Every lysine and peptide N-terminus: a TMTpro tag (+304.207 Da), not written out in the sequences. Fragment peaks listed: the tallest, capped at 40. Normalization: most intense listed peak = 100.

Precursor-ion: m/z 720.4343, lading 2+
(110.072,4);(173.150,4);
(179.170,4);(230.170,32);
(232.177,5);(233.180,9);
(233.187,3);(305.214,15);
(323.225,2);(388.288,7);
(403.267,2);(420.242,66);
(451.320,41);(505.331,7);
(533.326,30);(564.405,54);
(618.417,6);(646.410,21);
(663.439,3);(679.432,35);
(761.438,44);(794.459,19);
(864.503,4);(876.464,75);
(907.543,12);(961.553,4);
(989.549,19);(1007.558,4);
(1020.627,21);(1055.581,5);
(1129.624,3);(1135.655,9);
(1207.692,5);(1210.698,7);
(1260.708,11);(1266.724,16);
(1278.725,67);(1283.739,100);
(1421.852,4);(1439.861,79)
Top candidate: DLLDDLK (tentative, 60%); or DLIDDLK (tentative, 40%)
I/L variants: identical fragment masses.
Observed mass: 1438.854 Da
Annotation under the best match:
y1	451.320
y2	564.405
y3	679.432
y4	794.459
y5	907.543
y6	1020.627
b1	420.242
b2	533.326
b3	646.410
b4	761.438
b5	876.464
b6	989.549
a2	505.331
a3	618.417
a6	961.553
precursor	1439.861
tag ion	305.214

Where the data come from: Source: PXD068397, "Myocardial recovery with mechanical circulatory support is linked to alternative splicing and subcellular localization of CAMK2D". The sample originates from Homo sapiens. Cleavage enzyme: trypsin. Instrument used: Q Exactive HF-X. Multiply charged fragments may be listed at their singly charged m/z, since the data were charge-deconvoluted.